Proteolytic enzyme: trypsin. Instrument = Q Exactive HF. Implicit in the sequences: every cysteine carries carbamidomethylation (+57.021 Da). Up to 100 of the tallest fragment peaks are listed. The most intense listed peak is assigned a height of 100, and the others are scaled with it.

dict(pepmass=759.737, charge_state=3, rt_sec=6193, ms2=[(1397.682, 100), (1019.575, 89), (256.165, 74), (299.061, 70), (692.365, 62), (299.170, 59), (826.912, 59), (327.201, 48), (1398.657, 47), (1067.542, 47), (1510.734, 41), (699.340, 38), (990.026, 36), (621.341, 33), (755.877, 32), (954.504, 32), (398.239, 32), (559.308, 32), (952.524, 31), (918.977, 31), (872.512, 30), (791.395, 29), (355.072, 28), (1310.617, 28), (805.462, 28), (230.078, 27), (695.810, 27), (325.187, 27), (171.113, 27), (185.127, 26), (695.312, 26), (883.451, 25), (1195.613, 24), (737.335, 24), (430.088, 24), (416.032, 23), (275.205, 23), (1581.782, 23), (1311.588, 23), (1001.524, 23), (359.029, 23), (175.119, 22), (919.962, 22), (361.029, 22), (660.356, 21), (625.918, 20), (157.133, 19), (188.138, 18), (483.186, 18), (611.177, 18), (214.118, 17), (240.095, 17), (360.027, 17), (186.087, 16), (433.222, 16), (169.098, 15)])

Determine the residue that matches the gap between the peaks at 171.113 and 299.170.
The gap is 128.057, which matches glutamine (Q), residue mass 128.059.

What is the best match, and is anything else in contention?
LGQAAAIAALSDQDFIASCVKK
Confidence in the match: almost certain, 99%

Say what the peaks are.
y12 (1397.68), internal-AAI (256.17), y6 (692.37), b3 (299.17), y15 2+ (826.91), internal-AAAI (327.20), y9 (1067.54), y13 (1510.73), y12 2+ (699.34), y19 2+ (990.03), y5 (621.34), y13 2+ (755.88), y18 2+ (954.50), y8 (952.52), y17 2+ (918.98), y14 2+ (791.40), y11 (1310.62), y7 (805.46), b2 (171.11), internal-AI (185.13), y16 2+ (883.45), y10 (1195.61), y2 (275.21), y14 (1581.78), internal-AI-CO (157.13), internal-AAA (214.12), internal-GQ (186.09)

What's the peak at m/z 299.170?
Peak at m/z 299.170, assigned b3: the first 3 residues (LGQ), charge 1+.

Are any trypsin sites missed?
Cleavage did not occur after K21; the total is 1.

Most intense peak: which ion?
Assignment for m/z 1397.682: y12, i.e. the last 12 residues (SDQDFIASCVKK), charge 1+.

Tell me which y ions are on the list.
y2, y5, y6, y7, y8, y9, y10, y11, y12, y13, y14, y15, y16, y17, y18 and y19.